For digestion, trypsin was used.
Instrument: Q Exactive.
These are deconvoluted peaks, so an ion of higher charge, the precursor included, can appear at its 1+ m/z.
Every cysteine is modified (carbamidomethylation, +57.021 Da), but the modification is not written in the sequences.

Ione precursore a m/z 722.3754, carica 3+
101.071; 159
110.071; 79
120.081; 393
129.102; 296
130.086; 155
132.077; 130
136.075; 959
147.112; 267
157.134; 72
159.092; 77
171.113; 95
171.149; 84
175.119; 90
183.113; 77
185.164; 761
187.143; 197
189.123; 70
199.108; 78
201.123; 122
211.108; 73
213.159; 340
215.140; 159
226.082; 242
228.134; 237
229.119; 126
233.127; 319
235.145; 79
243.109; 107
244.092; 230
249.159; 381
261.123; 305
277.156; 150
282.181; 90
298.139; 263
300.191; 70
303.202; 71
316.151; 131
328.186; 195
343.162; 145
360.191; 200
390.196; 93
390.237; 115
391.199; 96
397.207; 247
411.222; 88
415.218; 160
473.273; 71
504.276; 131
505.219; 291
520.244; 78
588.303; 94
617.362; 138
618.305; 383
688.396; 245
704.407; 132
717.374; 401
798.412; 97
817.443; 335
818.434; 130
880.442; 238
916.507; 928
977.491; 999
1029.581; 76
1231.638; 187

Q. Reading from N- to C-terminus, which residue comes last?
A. Lysine, symbol K.

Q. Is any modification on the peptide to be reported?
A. No.

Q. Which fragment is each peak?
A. y1 +K 147.112, y3 +NE 390.196, y4 +D 505.219, y5 +I 618.305, y6 +V 717.374, y7 +Y 880.442, y8 +P 977.491, b2 +YL 277.156, b3 +N 391.199, b4 +E 520.244, y1-18 129.102, y1-17 130.086, a2 249.159, int VID 328.186, int NEV 343.162, int PYV 360.191, int PYVI 473.273, int PYVID 588.303, immonium Q 101.071, immonium Y 136.075

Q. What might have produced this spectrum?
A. YLNEVTLLNQPYVIDNEK [almost certain, 99%]

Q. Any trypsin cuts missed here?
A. Missed sites: 0.

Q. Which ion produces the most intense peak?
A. For m/z 977.491, the assignment is y8: the last 8 residues (PYVIDNEK), charge 1+.

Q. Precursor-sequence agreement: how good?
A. The expected m/z is 722.3757, making the error -0.4 ppm.